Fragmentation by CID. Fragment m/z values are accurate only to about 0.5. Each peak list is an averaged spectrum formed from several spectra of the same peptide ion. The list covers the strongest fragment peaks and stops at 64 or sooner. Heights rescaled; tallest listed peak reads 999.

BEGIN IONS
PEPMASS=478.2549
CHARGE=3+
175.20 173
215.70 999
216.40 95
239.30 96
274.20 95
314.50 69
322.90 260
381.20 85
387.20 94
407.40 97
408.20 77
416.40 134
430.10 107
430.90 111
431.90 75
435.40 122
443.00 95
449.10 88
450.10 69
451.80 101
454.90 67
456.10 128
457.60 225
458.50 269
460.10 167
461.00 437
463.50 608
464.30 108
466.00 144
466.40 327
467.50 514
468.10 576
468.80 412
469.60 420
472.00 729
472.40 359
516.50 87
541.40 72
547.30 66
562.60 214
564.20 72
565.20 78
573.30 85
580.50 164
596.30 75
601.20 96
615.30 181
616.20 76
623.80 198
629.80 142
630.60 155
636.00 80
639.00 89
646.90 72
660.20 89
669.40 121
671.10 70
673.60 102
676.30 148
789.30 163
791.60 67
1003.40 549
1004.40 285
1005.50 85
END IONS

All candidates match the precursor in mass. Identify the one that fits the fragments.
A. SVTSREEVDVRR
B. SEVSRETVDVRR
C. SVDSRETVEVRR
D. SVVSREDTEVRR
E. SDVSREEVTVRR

Answer: A

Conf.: high, 99%
Ion assignments:
- y1, 175.20
- y3++, 215.70
- y5++, 322.90
- y6++, 387.20
- y10+++, 416.40
- y3, 430.10
- y7++, 451.80
- prec-H2O+++, 472.40
- y9-H2O++, 564.20
- y9++, 573.30
- y10++, 623.80
- b11++, 629.80
- b6, 660.20
- y11++, 673.60
- b7, 789.30
- b9, 1003.40
- b9 isotope, 1004.40